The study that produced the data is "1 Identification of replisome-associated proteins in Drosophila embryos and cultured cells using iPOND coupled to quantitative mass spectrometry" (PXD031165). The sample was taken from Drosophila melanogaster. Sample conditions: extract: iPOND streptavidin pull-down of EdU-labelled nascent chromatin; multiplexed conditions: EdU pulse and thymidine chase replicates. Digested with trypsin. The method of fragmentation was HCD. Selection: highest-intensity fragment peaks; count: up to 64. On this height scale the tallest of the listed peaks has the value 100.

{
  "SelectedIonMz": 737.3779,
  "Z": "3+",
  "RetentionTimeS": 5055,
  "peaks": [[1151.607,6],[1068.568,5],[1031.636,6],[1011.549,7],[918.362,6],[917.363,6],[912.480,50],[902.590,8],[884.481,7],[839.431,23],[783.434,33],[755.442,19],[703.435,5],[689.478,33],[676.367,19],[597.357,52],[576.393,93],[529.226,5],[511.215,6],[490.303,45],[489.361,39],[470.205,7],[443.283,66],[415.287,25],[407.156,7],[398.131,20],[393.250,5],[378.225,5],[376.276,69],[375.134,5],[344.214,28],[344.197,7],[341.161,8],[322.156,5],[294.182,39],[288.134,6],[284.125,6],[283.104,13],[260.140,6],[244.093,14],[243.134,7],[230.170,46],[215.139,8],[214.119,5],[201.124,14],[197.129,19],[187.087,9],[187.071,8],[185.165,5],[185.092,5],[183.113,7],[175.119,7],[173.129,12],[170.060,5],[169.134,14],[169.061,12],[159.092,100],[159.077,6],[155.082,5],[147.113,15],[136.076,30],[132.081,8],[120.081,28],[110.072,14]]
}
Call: EGNDLYNEMIEGGVISLK(tmt)
Certainty: 0.90
Modifications: a TMT 6/10/11-plex tag on K18; Chemical formula: C93[13C]4H157N22[15N]O33S; Intensity explained: 42%; Bonds covered: 8 of 17; Measured neutral mass: 2209.112 Da; Residues the ladder does not order: E1-G2, N3-L5, Y6-I10, G12-V14
Peak assignments:
ion	m/z
immonium Y	136.08
a2	159.08
b2-H2O	169.06
b2	187.07
internal-GGV	214.12
tag ion	230.17
internal-EGG	244.09
b3-H2O	283.10
internal-NEM	375.13
y1	376.28
b4-H2O	398.13
internal-YNE	407.16
y7-NH3^2+	443.28
y2	489.36
b5-H2O	511.22
b5	529.23
y3	576.39
y4	689.48
y7	902.59
b8-H2O	917.36
b8-H2O isotope	918.36
y8	1031.64